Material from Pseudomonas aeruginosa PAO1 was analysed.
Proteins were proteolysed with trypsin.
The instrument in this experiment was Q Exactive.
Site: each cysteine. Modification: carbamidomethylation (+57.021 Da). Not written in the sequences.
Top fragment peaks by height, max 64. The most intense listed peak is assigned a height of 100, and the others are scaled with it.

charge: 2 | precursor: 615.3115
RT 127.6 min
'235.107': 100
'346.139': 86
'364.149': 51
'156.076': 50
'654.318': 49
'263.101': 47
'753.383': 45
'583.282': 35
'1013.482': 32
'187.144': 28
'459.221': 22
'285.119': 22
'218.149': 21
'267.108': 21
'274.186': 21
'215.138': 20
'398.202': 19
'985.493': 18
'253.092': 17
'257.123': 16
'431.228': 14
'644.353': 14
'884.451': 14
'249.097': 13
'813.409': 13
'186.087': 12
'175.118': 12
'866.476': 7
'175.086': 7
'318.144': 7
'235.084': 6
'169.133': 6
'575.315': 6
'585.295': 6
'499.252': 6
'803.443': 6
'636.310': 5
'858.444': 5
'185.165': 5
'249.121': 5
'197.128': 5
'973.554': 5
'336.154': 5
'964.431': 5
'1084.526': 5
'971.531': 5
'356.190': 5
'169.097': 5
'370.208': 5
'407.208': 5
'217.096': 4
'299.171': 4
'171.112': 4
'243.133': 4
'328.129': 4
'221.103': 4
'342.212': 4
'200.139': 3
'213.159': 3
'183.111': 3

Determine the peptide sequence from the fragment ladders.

Since the precursor at m/z 615.3115 has charge 2+, its neutral mass is 1228.608 Da.

Take water plus a proton (19.018) as the start and read the y series from the C-terminus:
y1 156.076: +137.058 = H
y2 285.119: +129.043 = E
y3 398.202: +113.083 = L/I
y5 583.282: +185.080 = a mass that would fit A + N, or G + Q
y6 654.318: +71.036 = A
y7 753.383: +99.065 = V
y8 866.476: +113.093 = L/I
Taking the last y ion from MH+ leaves 363.14 = a gap of unknown composition

With a proton (1.007) as the starting point, the b ladder from the N-terminus reads:
b2 263.101: +262.094 = a mass that would fit D + F, or M + M
b3 364.149: +101.048 = T

Reading, N- to C-terminus: [262.094]TLVA[185.080]LEH (unresolved stretches are given as masses). L is written for L/I.

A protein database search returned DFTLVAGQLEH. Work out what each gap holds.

Gap 262.094 -> DF (262.095)
Gap 185.080 -> GQ (185.080)
Calculated mass 1228.609 Da; observed 1228.608 Da.

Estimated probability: 0.99
Labelled peaks: y1 (156.076) | VA internal (171.112) | LV-CO internal (185.165) | GQ internal (186.087) | TL-CO internal (187.144) | TL-H2O internal (197.128) | LV internal (213.159) | TL internal (215.138) | a2 (235.107) | LE internal (243.133) | FT internal (249.121) | AGQ internal (257.123) | b2 (263.101) | y2-H2O (267.108) | y2 (285.119) | GQL internal (299.171) | a3 (336.154) | b3-H2O (346.139) | VAGQ internal (356.190) | b3 (364.149) | AGQL internal (370.208) | y3 (398.202) | b4-H2O (459.221) | y5 (583.282) | y6-H2O (636.310) | y6 (654.318) | y7 (753.383) | y8 (866.476)